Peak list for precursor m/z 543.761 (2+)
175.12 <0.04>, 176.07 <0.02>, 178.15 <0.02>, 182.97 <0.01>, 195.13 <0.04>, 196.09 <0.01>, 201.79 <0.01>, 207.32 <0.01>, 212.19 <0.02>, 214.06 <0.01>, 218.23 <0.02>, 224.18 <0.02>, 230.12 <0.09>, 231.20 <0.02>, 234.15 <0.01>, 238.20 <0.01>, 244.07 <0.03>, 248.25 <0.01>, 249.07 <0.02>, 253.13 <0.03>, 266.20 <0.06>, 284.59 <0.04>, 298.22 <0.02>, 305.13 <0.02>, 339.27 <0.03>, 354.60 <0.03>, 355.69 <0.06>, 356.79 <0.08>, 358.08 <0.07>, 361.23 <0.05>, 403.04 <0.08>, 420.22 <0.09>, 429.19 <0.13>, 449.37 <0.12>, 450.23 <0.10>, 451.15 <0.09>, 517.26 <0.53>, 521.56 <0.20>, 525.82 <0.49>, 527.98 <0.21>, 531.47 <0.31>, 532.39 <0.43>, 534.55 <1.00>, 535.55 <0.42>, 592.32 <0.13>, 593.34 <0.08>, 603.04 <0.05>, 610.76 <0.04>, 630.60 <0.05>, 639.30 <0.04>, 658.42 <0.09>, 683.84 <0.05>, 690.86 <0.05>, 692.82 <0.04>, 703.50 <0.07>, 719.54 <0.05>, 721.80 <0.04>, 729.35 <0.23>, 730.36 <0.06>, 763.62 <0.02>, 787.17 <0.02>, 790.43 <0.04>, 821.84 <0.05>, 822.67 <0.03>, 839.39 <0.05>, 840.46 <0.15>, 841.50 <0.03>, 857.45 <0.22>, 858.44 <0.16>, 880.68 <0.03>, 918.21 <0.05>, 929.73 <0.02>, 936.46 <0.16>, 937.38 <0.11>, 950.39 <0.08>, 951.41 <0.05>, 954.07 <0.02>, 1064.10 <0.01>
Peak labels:
  266.20 y2 +DK(+4)
  592.32 y4 +YY
  729.35 y5 +H
  857.45 y6 +Q
  230.12 b2 +TQ
  358.08 b3 +Q
  658.42 b5 +HY
  936.46 b7 +YD
  839.39 y6-H2O
  840.46 y6-NH3
  420.22 y6-H2O²⁺
  429.19 y3 or y6²⁺
  534.55 parent-H2O²⁺
  730.36 y5+i
  841.50 y6-NH3+i
  858.44 y6+i
  937.38 b7+i
Top hit: TQQHYYDK(+4) - 99%
Modifications: a SILAC label on K8; Share of listed intensity explained: 38%; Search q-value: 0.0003; Species: Homo sapiens; Neutral mass: 1085.507 Da

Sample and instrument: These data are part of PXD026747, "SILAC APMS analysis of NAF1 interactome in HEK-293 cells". This one is from Homo sapiens. Enzymatic digestion was performed using trypsin. Data were collected on LTQ Orbitrap Elite. Fragment masses are of low resolution, good to about 0.5 m/z.